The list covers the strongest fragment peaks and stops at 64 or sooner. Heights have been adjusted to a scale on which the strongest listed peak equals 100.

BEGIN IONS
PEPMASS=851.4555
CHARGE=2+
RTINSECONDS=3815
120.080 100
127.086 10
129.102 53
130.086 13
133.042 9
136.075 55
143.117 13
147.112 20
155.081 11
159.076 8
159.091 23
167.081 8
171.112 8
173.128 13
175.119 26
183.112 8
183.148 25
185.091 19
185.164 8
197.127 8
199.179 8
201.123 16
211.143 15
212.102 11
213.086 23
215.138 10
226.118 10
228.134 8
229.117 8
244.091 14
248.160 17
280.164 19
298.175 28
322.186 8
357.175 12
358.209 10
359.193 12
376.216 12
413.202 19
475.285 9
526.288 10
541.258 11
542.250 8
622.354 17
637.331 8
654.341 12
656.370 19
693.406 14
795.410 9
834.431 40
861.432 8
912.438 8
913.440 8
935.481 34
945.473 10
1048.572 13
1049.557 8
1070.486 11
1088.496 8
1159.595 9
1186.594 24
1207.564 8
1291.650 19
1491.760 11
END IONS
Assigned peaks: 147.112 -> y1 +K | 248.160 -> y2 +T | 376.216 -> y3 +Q | 475.285 -> y4 +V | 622.354 -> y5 +F | 834.431 -> y7 +PD | 935.481 -> y8 +T | 1048.572 -> y9 +I | 1291.650 -> y11 +DQ | 1491.760 -> y13 +SI | 211.143 -> b2 +LP | 298.175 -> b3 +S | 526.288 -> b5 +ID | 654.341 -> b6 +Q | 129.102 -> y1-H2O | 130.086 -> y1-NH3 | 358.209 -> y3-H2O | 359.193 -> y3-NH3 | 1159.595 -> y10-NH3 | 280.164 -> b3-H2O | 183.148 -> a2 | 167.081 -> internal-PS-H2O | 173.128 -> internal-SI-CO | 183.112 -> internal-SI-H2O | 185.091 -> internal-PS | 197.127 -> internal-IT-H2O | 201.123 -> internal-SI | 213.086 -> internal-PD | 215.138 -> internal-IT | 228.134 -> internal-VQ | 229.117 -> internal-ID | 244.091 -> internal-DQ | 357.175 -> internal-IDQ | 413.202 -> internal-PSID | 541.258 -> internal-PSIDQ | 120.080 -> F immonium
Candidates:
#1 LPSIDQITPDFVQTK (confidence 99%)
Molecular formula: C77H124N18O25
Matched intensity: 65%
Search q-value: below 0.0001
Protein match: Uroporphyrinogen decarboxylase (hemE, B7GB77)
Protein positions: 111-125
Organism: Phaeodactylum tricornutum
Precursor neutral mass: 1700.896 Da
Stretches of unproven order: L1-P2, P9-D10

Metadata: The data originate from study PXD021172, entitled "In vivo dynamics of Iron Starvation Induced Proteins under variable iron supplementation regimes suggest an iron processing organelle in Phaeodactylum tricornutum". The sample material stems from Phaeodactylum tricornutum. Peptides were generated by digestion with trypsin. The measurements were made on Q Exactive Plus.